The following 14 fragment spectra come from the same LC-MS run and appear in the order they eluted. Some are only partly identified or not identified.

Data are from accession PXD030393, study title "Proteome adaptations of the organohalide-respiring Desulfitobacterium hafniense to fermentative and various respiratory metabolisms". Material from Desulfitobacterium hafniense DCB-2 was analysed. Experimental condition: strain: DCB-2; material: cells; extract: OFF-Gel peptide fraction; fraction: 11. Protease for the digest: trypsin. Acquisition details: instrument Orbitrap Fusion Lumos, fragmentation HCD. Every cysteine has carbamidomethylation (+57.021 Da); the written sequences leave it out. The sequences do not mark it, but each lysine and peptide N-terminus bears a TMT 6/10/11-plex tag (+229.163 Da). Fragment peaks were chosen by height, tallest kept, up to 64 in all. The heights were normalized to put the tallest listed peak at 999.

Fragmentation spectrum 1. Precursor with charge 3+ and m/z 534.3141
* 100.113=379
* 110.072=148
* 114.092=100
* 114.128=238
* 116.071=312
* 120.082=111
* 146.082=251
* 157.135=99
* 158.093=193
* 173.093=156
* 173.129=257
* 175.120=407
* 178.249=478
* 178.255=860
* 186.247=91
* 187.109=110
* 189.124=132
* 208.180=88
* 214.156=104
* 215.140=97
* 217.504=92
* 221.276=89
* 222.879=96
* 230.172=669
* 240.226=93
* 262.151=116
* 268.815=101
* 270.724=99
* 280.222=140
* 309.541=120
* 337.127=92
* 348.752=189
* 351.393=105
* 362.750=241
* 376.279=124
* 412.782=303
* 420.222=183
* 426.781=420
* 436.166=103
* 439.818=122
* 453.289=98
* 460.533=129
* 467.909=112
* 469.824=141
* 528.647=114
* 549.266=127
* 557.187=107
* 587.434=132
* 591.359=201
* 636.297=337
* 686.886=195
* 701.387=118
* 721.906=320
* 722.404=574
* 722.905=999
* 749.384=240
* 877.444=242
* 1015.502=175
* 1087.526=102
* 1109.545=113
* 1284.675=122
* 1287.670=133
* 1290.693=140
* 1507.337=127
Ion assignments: [(175.12, "y1+ +R"), (420.22, "y4+ +SSA"), (549.27, "y5+ +E"), (636.30, "y6+ +S"), (749.38, "y7+ +I"), (877.44, "y8+ +Q"), (587.43, "b1+ +K"), (362.75, "b2++ +H"), (426.78, "b3++ +Q"), (591.36, "b6++ +ISE"), (158.09, "y1-NH3+"), (110.07, "imm H"), (230.17, "whole tag")]
Peptide: KHQISESSAR
Probability: 98%
Other contenders: none
Calculated mass: 1599.9098 Da
Error: +6.6 ppm
Share of listed intensity explained: 27%
Cleavages seen: 7 of 9
Taxon: Desulfitobacterium hafniense
Order taken from the database: S7-A9

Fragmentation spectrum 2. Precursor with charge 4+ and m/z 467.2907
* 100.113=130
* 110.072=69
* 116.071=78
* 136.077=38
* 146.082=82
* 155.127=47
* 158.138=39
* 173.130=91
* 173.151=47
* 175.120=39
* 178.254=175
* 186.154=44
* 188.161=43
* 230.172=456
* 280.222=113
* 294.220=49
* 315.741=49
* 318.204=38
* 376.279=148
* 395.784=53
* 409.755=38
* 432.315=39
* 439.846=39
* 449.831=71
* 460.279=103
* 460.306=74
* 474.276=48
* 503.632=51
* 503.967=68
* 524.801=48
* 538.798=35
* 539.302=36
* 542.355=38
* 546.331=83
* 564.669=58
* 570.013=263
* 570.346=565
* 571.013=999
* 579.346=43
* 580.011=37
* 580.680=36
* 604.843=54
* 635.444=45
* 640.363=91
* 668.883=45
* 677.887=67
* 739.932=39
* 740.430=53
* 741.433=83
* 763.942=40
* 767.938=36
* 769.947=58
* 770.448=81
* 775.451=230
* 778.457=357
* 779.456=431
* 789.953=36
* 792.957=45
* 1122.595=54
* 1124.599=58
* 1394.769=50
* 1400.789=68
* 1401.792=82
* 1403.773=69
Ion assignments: [(376.28, "y1+ +K"), (395.78, "y3++ +GK"), (460.31, "y4++ +E"), (604.84, "y6++ +CE"), (640.36, "y7++ +A"), (294.22, "b1++ +K"), (409.76, "b3++ +AC"), (474.28, "b4++ +E"), (538.80, "b5++ +E"), (230.17, "whole tag"), (539.30, "b5++ isotope")]
Peptide: KACEEGKK
Probability: 90%
Other contenders: none
Calculated mass: 1865.1216 Da
Error: +6.5 ppm
Share of listed intensity explained: 16%
Cleavages seen: 6 of 7
Taxon: Desulfitobacterium hafniense
Order taken from the database: G6-K7

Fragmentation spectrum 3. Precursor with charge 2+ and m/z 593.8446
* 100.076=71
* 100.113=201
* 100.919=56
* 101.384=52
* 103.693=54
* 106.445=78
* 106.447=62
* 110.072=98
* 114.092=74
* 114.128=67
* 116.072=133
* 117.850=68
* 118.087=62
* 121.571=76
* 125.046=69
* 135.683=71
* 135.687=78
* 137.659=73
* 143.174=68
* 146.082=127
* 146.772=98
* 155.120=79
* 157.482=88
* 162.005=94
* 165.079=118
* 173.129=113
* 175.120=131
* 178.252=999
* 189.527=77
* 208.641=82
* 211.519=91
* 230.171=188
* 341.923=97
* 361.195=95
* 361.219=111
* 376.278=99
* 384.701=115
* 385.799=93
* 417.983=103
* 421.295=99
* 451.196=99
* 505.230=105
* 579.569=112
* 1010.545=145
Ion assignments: none
Peptide: no reliable match

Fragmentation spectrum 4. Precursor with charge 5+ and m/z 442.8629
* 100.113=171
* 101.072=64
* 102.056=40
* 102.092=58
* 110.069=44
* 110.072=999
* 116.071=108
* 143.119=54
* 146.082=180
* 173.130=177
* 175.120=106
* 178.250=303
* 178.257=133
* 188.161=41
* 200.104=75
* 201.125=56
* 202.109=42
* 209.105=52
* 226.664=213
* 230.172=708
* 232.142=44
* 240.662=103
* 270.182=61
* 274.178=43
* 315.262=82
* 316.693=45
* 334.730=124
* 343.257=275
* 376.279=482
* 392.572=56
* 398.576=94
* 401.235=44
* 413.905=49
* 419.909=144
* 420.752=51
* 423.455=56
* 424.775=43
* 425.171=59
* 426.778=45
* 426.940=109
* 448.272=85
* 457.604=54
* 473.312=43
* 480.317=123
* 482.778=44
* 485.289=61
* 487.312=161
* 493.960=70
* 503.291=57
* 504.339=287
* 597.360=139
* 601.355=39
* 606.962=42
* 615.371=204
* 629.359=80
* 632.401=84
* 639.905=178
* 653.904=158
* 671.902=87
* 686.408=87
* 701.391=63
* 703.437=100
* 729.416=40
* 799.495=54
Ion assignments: [(376.28, "y1+ +K"), (504.34, "y2+ +Q"), (632.40, "y3+ +Q"), (703.44, "y4+ +A"), (420.75, "y5++ +H"), (343.26, "b1+ +L"), (480.32, "b2+ +H"), (240.66, "b2++"), (629.36, "b7++"), (419.91, "b7+++"), (457.60, "b8+++ +I"), (503.29, "b9+++ +H"), (487.31, "y2-NH3+"), (615.37, "y3-NH3+"), (686.41, "y4-NH3+"), (315.26, "a1+"), (200.10, "internal AQ"), (209.11, "internal HA"), (101.07, "imm Q"), (102.06, "imm E"), (110.07, "imm H"), (230.17, "whole tag")]
Peptide: LHSM[Oxidation]KEGIHAQQK
Probability: 95%
Other contenders: none
Calculated mass: 2209.2610 Da
Error: +7.7 ppm
Share of listed intensity explained: 54%
Cleavages seen: 8 of 12
Taxon: Bos taurus
Order taken from the database: S3-G7

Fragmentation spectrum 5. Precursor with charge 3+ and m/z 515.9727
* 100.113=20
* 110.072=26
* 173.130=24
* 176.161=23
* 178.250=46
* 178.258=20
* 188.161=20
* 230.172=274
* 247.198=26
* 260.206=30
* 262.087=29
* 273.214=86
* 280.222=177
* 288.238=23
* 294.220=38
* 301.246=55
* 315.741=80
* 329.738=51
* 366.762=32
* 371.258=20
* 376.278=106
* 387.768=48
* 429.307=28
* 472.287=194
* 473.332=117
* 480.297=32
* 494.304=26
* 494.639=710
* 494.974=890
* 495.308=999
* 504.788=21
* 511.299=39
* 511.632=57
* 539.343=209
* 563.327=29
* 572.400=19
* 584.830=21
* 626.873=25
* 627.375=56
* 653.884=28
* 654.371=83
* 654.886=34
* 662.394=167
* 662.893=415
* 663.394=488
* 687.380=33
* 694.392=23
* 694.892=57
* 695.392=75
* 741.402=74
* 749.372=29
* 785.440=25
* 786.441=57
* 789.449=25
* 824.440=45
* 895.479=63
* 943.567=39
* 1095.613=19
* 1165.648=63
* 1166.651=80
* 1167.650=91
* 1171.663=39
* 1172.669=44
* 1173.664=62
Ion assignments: [(376.28, "y1+ +K"), (539.34, "y2+ +Y"), (654.37, "y3+ +D"), (741.40, "y4+ +S"), (294.22, "b1++ +K"), (329.74, "b2++ +A"), (824.44, "y5-CH4SO+"), (895.48, "y6-CH4SO+"), (943.57, "b5-CH4SO+"), (494.64, "precursor-CH4SO+++"), (230.17, "whole tag"), (494.97, "precursor-CH4SO+++ isotope"), (495.31, "precursor-CH4SO+++ 2nd isotope")]
Peptide: KAM[Oxidation]SDYK
Probability: 90%
Other contenders: none
Calculated mass: 1544.8841 Da
Error: +7.9 ppm
Share of listed intensity explained: 52%
Cleavages seen: 6 of 6
Taxon: Desulfitobacterium hafniense
Order taken from the database: none

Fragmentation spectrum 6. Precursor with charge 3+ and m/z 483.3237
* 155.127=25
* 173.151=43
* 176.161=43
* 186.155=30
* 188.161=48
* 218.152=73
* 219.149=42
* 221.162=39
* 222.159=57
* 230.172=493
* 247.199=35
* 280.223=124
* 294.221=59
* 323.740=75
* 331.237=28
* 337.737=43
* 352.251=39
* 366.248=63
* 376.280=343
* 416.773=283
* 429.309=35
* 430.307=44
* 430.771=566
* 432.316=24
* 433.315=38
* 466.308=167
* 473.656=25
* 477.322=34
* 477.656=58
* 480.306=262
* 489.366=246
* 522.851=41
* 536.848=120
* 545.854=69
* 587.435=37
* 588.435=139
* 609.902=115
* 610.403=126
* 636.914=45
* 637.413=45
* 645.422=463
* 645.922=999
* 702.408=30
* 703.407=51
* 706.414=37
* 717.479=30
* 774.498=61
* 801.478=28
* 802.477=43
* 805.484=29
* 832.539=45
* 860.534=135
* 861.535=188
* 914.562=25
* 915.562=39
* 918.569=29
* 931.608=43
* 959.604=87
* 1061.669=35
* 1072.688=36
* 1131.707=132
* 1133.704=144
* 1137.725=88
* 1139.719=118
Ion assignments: [(376.28, "y1+ +K"), (489.37, "y2+ +I"), (588.44, "y3+ +V"), (717.48, "y4+ +E"), (774.50, "y5+ +G"), (861.54, "y6+ +S"), (587.44, "b1+ +K"), (294.22, "b1++"), (337.74, "b2++ +S"), (366.25, "b3++ +G"), (860.53, "b4+ +E"), (430.77, "b4++"), (959.60, "b5+ +V"), (480.31, "b5++"), (1072.69, "b6+ +I"), (536.85, "b6++"), (832.54, "a4+"), (931.61, "a5+"), (477.32, "precursor-H2O+++"), (230.17, "whole tag"), (477.66, "precursor-H2O+++ isotope")]
Peptide: KSGEVIK
Probability: 95%
Other contenders: none
Calculated mass: 1446.9378 Da
Error: +7.9 ppm
Share of listed intensity explained: 43%
Cleavages seen: 6 of 6
Taxon: Desulfitobacterium hafniense
Order taken from the database: none

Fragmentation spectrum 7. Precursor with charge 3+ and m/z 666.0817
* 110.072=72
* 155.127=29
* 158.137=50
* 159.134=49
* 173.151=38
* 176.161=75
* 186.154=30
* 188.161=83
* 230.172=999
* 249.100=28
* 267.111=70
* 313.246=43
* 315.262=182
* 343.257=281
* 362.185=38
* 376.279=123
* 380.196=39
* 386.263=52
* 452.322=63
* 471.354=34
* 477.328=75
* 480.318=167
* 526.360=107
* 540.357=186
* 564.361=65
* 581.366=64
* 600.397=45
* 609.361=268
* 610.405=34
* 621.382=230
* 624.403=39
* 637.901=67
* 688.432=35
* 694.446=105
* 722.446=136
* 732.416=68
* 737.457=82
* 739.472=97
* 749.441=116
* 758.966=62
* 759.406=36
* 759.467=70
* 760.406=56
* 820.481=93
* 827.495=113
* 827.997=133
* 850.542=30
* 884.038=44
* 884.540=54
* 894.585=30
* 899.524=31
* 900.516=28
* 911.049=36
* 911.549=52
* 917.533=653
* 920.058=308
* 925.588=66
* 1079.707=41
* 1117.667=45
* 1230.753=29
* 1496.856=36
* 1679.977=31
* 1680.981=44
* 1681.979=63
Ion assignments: [(376.28, "y1+ +K"), (477.33, "y2+ +T"), (564.36, "y3+ +S"), (621.38, "y4+ +G"), (749.44, "y5+ +Q"), (820.48, "y6+ +A"), (917.53, "y7+ +P"), (637.90, "y8++ +K"), (694.45, "y9++ +L"), (758.97, "y10++ +E"), (827.50, "y11++ +H"), (343.26, "b1+ +L"), (480.32, "b2+ +H"), (609.36, "b3+ +E"), (722.45, "b4+ +L"), (1079.71, "b5+ +K"), (540.36, "b5++"), (624.40, "b7++ +PA"), (688.43, "b8++ +Q"), (732.42, "y5-NH3+"), (899.52, "y7-H2O+"), (900.52, "y7-NH3+"), (315.26, "a1+"), (452.32, "a2+"), (581.37, "a3+"), (249.10, "internal HE-H2O"), (267.11, "internal HE"), (362.19, "internal HEL-H2O"), (380.20, "internal HEL"), (471.35, "internal LK"), (526.36, "internal KPA"), (600.40, "internal ELK"), (737.46, "internal HELK"), (110.07, "imm H"), (230.17, "whole tag"), (759.47, "y10++ isotope"), (828.00, "y11++ isotope")]
Peptide: LHELKPAQGSTK
Probability: 99%
Other contenders: none
Calculated mass: 1995.2085 Da
Error: +7.4 ppm
Share of listed intensity explained: 76%
Cleavages seen: 11 of 11
Taxon: Desulfitobacterium hafniense
Order taken from the database: none

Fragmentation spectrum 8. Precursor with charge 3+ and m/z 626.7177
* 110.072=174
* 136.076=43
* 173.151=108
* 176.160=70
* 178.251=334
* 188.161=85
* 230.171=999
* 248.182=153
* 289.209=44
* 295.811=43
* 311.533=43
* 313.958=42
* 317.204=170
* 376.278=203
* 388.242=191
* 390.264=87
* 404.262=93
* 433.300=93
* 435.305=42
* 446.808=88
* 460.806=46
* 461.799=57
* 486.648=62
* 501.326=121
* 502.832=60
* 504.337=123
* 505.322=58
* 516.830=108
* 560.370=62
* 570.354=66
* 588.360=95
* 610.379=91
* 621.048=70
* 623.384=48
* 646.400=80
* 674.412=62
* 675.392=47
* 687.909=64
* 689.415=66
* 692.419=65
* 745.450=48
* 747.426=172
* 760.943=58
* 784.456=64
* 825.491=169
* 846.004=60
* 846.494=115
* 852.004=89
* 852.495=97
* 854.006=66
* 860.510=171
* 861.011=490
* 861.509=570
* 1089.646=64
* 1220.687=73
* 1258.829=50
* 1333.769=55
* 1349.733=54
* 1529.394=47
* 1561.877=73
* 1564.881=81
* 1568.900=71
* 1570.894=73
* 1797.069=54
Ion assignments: [(376.28, "y1+ +K"), (504.34, "y2+ +Q"), (747.43, "y4+ +NE"), (846.49, "y5+ +V"), (689.42, "y8++ +SSK"), (317.20, "b1+ +S"), (388.24, "b2+ +A"), (501.33, "b3+ +L"), (588.36, "b4+ +S"), (675.39, "b5+ +S"), (516.83, "b6++ +K"), (623.38, "b8++ +VN"), (687.91, "b9++ +E"), (570.35, "b4-H2O+"), (289.21, "a1+"), (621.05, "precursor-NH3+++"), (230.17, "whole tag")]
Peptide: SALSSKVNEQK
Probability: 99%
Other contenders: none
Calculated mass: 1877.1191 Da
Error: +6.5 ppm
Share of listed intensity explained: 36%
Cleavages seen: 10 of 10
Taxon: Desulfitobacterium hafniense
Order taken from the database: none

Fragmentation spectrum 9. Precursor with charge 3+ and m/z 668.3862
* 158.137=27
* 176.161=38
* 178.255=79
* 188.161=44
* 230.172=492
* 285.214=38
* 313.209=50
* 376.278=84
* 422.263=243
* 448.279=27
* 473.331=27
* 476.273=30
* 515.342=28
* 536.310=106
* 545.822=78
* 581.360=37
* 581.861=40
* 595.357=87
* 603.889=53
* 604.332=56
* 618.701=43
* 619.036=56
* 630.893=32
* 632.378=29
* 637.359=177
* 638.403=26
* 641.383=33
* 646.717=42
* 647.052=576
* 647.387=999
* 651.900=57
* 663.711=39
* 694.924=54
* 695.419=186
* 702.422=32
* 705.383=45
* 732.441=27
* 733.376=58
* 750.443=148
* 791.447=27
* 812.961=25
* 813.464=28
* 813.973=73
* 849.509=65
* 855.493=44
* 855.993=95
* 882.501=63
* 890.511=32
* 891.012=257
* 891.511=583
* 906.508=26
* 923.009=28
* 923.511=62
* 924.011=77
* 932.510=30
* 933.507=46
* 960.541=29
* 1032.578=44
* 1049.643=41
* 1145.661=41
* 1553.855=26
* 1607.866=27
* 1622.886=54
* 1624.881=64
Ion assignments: [(376.28, "y1+ +K"), (536.31, "y2+ +C"), (637.36, "y3+ +T"), (750.44, "y4+ +I"), (849.51, "y5+ +V"), (603.89, "y6++ +K"), (732.44, "y8++ +QE"), (813.97, "y9++ +Y"), (476.27, "b2-CH4SO+"), (604.33, "b3-CH4SO+"), (733.38, "b4-CH4SO+"), (647.05, "precursor-CH4SO+++"), (230.17, "whole tag"), (647.39, "precursor-CH4SO+++ isotope")]
Peptide: M[Oxidation]YQEKVITCK
Probability: 90%
Other contenders: none
Calculated mass: 2002.1200 Da
Error: +8.4 ppm
Share of listed intensity explained: 47%
Cleavages seen: 8 of 9
Taxon: Desulfitobacterium hafniense
Order taken from the database: Q3-E4

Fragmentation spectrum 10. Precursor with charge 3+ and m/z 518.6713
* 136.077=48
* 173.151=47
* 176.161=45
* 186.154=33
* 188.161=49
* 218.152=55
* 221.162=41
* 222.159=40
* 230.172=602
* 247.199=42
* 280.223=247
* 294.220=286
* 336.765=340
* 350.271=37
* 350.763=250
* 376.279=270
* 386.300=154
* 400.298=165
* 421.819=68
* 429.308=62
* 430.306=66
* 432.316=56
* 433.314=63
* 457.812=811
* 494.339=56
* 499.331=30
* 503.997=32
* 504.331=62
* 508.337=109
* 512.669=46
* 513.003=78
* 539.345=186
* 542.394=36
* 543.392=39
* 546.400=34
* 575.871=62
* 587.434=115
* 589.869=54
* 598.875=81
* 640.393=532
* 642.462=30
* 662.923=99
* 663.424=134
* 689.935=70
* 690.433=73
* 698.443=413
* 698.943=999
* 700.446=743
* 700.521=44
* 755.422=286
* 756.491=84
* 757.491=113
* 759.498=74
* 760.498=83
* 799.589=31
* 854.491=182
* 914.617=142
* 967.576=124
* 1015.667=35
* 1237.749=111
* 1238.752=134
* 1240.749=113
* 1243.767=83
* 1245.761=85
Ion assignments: [(376.28, "y1+ +K"), (539.35, "y2+ +Y"), (640.39, "y3+ +T"), (755.42, "y4+ +D"), (854.49, "y5+ +V"), (967.58, "y6+ +I"), (587.43, "b1+ +K"), (294.22, "b1++"), (700.52, "b2+ +I"), (350.76, "b2++"), (799.59, "b3+ +V"), (400.30, "b3++"), (914.62, "b4+ +D"), (457.81, "b4++"), (1015.67, "b5+ +T"), (508.34, "b5++"), (589.87, "b6++ +Y"), (499.33, "b5-H2O++"), (512.67, "precursor-H2O+++"), (136.08, "imm Y"), (230.17, "whole tag"), (513.00, "precursor-H2O+++ isotope")]
Peptide: KIVDTYK
Probability: 99%
Other contenders: none
Calculated mass: 1552.9797 Da
Error: +7.9 ppm
Share of listed intensity explained: 46%
Cleavages seen: 6 of 6
Taxon: Desulfitobacterium hafniense
Order taken from the database: none

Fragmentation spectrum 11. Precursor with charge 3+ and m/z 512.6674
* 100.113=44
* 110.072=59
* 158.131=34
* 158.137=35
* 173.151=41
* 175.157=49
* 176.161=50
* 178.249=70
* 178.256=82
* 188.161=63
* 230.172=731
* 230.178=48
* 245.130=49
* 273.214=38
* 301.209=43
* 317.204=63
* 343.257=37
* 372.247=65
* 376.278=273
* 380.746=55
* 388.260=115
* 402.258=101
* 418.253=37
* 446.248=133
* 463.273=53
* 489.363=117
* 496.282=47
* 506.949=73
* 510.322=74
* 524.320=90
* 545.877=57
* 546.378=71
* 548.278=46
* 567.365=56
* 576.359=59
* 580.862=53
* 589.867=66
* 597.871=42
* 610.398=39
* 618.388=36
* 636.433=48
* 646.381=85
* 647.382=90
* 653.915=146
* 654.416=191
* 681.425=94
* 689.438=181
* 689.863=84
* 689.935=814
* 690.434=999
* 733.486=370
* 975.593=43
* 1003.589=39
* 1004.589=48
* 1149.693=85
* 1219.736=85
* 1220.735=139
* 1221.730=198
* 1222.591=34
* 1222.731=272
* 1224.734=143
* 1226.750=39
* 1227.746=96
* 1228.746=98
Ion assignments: [(376.28, "y1+ +K"), (489.36, "y2+ +I"), (636.43, "y3+ +F"), (733.49, "y4+ +P"), (545.88, "y5++ +K"), (610.40, "y6++ +E"), (317.20, "b1+ +S"), (446.25, "b2+ +E"), (402.26, "b3++ +K"), (524.32, "b5++ +PF"), (580.86, "b6++ +I"), (418.25, "a2+"), (230.17, "whole tag"), (546.38, "y5++ isotope")]
Peptide: SEKPFIK
Probability: 95%
Other contenders: none
Calculated mass: 1534.9691 Da
Error: +7.3 ppm
Share of listed intensity explained: 28%
Cleavages seen: 6 of 6
Taxon: Desulfitobacterium hafniense
Order taken from the database: none

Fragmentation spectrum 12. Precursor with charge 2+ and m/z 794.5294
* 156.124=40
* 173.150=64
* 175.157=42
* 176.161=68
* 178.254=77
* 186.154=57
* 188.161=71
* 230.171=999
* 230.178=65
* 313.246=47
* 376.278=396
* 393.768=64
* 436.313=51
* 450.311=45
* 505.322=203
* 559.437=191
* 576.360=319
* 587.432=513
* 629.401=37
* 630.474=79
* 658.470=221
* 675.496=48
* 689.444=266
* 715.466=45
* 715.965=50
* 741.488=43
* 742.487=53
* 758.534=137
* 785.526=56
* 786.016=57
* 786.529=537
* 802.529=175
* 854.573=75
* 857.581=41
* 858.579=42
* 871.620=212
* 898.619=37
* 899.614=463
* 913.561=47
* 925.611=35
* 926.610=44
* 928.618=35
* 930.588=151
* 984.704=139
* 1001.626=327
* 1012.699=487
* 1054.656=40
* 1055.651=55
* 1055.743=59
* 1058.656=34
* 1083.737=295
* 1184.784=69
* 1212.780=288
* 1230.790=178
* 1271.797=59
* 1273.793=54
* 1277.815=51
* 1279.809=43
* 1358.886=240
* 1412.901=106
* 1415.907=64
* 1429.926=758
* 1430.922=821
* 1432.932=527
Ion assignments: [(376.28, "y1+ +K"), (505.32, "y2+ +E"), (576.36, "y3+ +A"), (689.44, "y4+ +L"), (802.53, "y5+ +L"), (930.59, "y6+ +Q"), (1001.63, "y7+ +A"), (587.43, "b1+ +K"), (658.47, "b2+ +A"), (786.53, "b3+ +Q"), (899.61, "b4+ +L"), (450.31, "b4++"), (1012.70, "b5+ +L"), (1083.74, "b6+ +A"), (1212.78, "b7+ +E"), (913.56, "y6-NH3+"), (559.44, "a1+"), (630.47, "a2+"), (758.53, "a3+"), (871.62, "a4+"), (984.70, "a5+"), (1055.74, "a6+"), (1184.78, "a7+"), (785.53, "precursor-H2O++"), (786.02, "precursor-NH3++"), (230.17, "whole tag")]
Peptide: KAQLLAEK
Probability: 99%
Other contenders: none
Calculated mass: 1587.0328 Da
Error: +7.2 ppm
Share of listed intensity explained: 61%
Cleavages seen: 7 of 7
Taxon: Desulfitobacterium hafniense
Order taken from the database: none

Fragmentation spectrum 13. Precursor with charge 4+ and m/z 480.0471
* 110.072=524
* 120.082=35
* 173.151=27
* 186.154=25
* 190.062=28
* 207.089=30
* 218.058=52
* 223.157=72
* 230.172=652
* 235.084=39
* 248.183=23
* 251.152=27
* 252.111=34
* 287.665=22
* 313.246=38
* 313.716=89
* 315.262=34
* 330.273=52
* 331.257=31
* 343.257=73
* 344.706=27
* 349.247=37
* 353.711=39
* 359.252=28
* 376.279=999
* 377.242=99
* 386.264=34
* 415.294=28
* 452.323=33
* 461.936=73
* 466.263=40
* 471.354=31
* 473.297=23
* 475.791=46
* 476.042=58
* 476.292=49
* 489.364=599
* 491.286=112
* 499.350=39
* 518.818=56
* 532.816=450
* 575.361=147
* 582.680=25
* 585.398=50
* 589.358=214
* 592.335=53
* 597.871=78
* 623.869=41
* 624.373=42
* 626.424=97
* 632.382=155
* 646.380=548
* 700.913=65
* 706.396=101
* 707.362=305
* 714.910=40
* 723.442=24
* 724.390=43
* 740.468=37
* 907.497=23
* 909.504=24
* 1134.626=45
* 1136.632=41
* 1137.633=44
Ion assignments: [(376.28, "y1+ +K"), (489.36, "y2+ +I"), (626.42, "y3+ +H"), (313.72, "y3++"), (740.47, "y4+ +N"), (377.24, "b1+ +F"), (491.29, "b2+ +N"), (592.34, "b3+ +T"), (707.36, "b4+ +D"), (532.82, "b5++ +K"), (589.36, "b6++ +L"), (646.38, "b7++ +N"), (714.91, "b8++ +H"), (359.25, "y1-NH3+"), (471.35, "y2-H2O+"), (723.44, "y4-NH3+"), (706.40, "b8-NH3++"), (349.25, "a1+"), (475.79, "precursor-NH3++++"), (223.16, "internal HI-CO"), (251.15, "internal HI"), (252.11, "internal NH"), (473.30, "internal DK"), (585.40, "internal KLN"), (110.07, "imm H"), (120.08, "imm F"), (230.17, "whole tag"), (476.04, "precursor-NH3++++ isotope"), (476.29, "precursor-NH3++++ 2nd isotope")]
Peptide: FNTDKLNHIK
Probability: 99%
Other contenders: none
Calculated mass: 1916.1452 Da
Error: +7.3 ppm
Share of listed intensity explained: 77%
Cleavages seen: 9 of 9
Taxon: Desulfitobacterium hafniense
Order taken from the database: none

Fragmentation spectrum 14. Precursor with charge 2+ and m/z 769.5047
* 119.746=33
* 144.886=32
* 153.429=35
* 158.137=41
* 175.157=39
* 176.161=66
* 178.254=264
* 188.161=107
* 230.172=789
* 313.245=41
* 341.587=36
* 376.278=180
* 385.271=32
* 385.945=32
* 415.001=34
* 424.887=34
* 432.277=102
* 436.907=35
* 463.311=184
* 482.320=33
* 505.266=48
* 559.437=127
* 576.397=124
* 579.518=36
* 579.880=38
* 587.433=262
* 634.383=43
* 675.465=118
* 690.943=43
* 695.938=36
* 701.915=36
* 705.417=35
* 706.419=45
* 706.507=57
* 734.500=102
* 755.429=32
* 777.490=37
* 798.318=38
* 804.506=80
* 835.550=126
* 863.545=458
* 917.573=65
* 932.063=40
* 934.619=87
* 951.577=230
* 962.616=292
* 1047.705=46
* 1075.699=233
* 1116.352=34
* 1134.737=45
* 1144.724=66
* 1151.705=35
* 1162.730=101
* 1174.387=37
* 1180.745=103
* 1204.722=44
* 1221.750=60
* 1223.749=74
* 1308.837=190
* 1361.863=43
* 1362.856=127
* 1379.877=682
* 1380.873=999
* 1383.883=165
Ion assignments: [(376.28, "y1+ +K"), (463.31, "y2+ +S"), (576.40, "y3+ +L"), (675.47, "y4+ +V"), (804.51, "y5+ +E"), (951.58, "y6+ +F"), (587.43, "b1+ +K"), (734.50, "b2+ +F"), (863.55, "b3+ +E"), (962.62, "b4+ +V"), (1075.70, "b5+ +L"), (1162.73, "b6+ +S"), (1144.72, "b6-H2O+"), (559.44, "a1+"), (706.51, "a2+"), (835.55, "a3+"), (934.62, "a4+"), (1047.71, "a5+"), (1134.74, "a6+"), (230.17, "whole tag")]
Peptide: KFEVLSK
Probability: 95%
Other contenders: none
Calculated mass: 1536.9848 Da
Error: +6.5 ppm
Share of listed intensity explained: 47%
Cleavages seen: 6 of 6
Taxon: Desulfitobacterium hafniense
Order taken from the database: none